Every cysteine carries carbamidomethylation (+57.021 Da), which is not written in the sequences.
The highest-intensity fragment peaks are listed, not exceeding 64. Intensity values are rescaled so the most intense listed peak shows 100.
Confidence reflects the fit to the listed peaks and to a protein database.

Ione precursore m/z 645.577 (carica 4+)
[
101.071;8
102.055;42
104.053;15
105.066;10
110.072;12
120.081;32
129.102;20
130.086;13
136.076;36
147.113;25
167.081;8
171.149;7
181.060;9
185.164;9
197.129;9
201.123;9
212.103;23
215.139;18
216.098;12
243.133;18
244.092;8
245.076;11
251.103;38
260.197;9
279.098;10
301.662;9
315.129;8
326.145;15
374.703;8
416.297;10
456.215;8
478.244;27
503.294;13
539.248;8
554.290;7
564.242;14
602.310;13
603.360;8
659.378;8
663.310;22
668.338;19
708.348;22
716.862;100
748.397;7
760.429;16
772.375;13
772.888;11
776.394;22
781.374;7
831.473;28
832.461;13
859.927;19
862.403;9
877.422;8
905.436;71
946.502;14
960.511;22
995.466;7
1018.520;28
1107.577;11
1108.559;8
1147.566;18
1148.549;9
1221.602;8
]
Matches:
1. DYERVLELEPNNFEATNELRK	firm
Chemical formula: C112H175N31O39 | Intensity explained: 73% | Cleavages seen: 15 of 20 | Protein: RNA polymerase II-associated protein 3 (RPAP3, Q9H6T3) | Protein positions: 223-243 | Observed mass: 2578.279 Da | Order not fixed by the main ion series: D1-Y2, E3-R4, N17-E18, L19-R20
Annotation:
[
101.071;8 <unknown>
102.055;42 <E immonium>
104.053;15 <unknown>
105.066;10 <unknown>
110.072;12 <unknown>
120.081;32 <F immonium>
129.102;20 <y1-H2O>
130.086;13 <y1-NH3>
136.076;36 <Y immonium>
147.113;25 <y1>
167.081;8 <unknown>
171.149;7 <unknown>
181.060;9 <unknown>
185.164;9 <unknown>
197.129;9 <unknown>
201.123;9 <unknown>
212.103;23 <int(PN)>
215.139;18 <int(LE-CO)>
216.098;12 <int(TN)>
243.133;18 <int(LE)>
244.092;8 <int(NE)>
245.076;11 <unknown>
251.103;38 <a2>
260.197;9 <unknown>
279.098;10 <b2>
301.662;9 <unknown>
315.129;8 <unknown>
326.145;15 <int(PNN)>
374.703;8 <unknown>
416.297;10 <y3>
456.215;8 <unknown>
478.244;27 <y12^3>
503.294;13 <unknown>
539.248;8 <unknown>
554.290;7 <y9^2>
564.242;14 <b4>
602.310;13 <y10-H2O^2>
603.360;8 <unknown>
659.378;8 <y5>
663.310;22 <b5>
668.338;19 <y11^2>
708.348;22 <y12-NH3^2>
716.862;100 <y12^2>
748.397;7 <a6>
760.429;16 <y6>
772.375;13 <y13-H2O^2>
772.888;11 <unknown>
776.394;22 <b6>
781.374;7 <unknown>
831.473;28 <y7>
832.461;13 <unknown>
859.927;19 <unknown>
862.403;9 <unknown>
877.422;8 <unknown>
905.436;71 <b7>
946.502;14 <unknown>
960.511;22 <y8>
995.466;7 <unknown>
1018.520;28 <b8>
1107.577;11 <y9>
1108.559;8 <unknown>
1147.566;18 <b9>
1148.549;9 <unknown>
1221.602;8 <unknown>
]

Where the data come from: The sample was sourced from Homo sapiens. Recorded for this sample: method: Q Exactive, LC-MS/MS. Peptides were generated by digestion with trypsin. Note that fragmentation was by HCD.